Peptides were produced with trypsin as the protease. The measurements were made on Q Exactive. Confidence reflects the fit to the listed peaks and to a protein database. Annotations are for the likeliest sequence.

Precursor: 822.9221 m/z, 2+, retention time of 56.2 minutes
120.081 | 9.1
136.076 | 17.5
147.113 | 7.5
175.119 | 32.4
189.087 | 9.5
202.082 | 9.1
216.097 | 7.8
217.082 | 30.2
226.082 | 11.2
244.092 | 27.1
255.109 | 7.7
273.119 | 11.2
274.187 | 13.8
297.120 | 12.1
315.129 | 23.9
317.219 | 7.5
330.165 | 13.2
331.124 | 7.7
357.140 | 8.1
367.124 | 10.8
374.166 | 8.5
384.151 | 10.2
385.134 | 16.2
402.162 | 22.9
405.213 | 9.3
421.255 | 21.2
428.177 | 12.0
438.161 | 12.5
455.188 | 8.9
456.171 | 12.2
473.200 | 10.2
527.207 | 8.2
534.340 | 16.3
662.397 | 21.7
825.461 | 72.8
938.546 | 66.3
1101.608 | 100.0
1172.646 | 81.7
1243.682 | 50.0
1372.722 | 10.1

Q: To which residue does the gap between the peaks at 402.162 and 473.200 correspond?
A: That is a gap of 71.038, so it matches alanine (A) (residue mass 71.037).

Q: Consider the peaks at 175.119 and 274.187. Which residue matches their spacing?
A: Observed 99.068, residue mass 99.068, matched to valine (V).

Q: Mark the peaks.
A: 175.12 is y1 +R, 274.19 is y2 +V, 421.26 is y3 +F, 534.34 is y4 +L, 662.40 is y5 +Q, 825.46 is y6 +Y, 938.55 is y7 +L, 1101.61 is y8 +Y, 1172.65 is y9 +A, 1243.68 is y10 +A, 1372.72 is y11 +E, 273.12 is b3 +ASN, 402.16 is b4 +E, 473.20 is b5 +A, 255.11 is b3-H2O, 384.15 is b4-H2O, 385.13 is b4-NH3, 455.19 is b5-H2O, 456.17 is b5-NH3, 527.21 is b6-NH3, 374.17 is a4, 202.08 is int(SN), 216.10 is int(NE-CO), 226.08 is int(NE-H2O), 244.09 is int(NE), 297.12 is int(NEA-H2O), 315.13 is int(NEA), 331.12 is int(SNE), 405.21 is int(LYQ), 120.08 is immonium F, 136.08 is immonium Y

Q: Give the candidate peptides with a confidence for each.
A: ASNEAAYLYQLFVR
P(correct): 99%

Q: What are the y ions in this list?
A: y1, y2, y3, y4, y5, y6, y7, y8, y9, y10 and y11.